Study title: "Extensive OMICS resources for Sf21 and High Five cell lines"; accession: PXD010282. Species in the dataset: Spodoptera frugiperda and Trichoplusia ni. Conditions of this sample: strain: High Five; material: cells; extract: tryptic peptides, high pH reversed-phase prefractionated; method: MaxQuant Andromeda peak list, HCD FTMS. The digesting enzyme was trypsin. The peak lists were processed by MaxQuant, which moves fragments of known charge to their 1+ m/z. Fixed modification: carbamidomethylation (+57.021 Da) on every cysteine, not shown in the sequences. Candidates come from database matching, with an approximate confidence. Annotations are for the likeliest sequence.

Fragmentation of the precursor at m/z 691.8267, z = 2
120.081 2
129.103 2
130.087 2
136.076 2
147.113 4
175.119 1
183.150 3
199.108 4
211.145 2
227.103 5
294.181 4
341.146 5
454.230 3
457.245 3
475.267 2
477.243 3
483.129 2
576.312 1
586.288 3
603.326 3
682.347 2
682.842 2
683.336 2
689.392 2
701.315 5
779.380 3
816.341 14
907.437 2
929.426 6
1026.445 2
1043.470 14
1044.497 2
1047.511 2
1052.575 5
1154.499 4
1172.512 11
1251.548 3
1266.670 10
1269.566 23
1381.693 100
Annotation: 147.113 y1 +K; 294.181 y2 +F; 457.245 y3 +Y; 586.288 y4 +E; 701.315 y5 +D; 816.341 y6 +N[Deamidated]; 929.426 y7 +L; 1043.470 y8 +N; 1172.512 y9 +E; 1269.566 y10 +P; 211.145 b2 +LP; 454.230 b4 +EN; 682.347 b6 +LN[Deamidated]; 129.103 y1-H2O; 130.087 y1-NH3; 1026.445 y8-NH3; 1154.499 y9-H2O; 1251.548 y10-H2O; 183.150 a2; 199.108 internal PE-CO; 227.103 internal PE; 341.146 internal PEN; 120.081 immonium F; 136.076 immonium Y
Best match: LPENLN[Deamidated]DEYFK (confident, 99%)
Mods: deamidation on N6
Bonds covered: 10 of 10
Protein match: Large ribosomal subunit protein eL6 (LOC113503104, A0A7E5WJ27)
Protein positions: 185-195
Species: Trichoplusia ni
Neutral mass: 1381.639 Da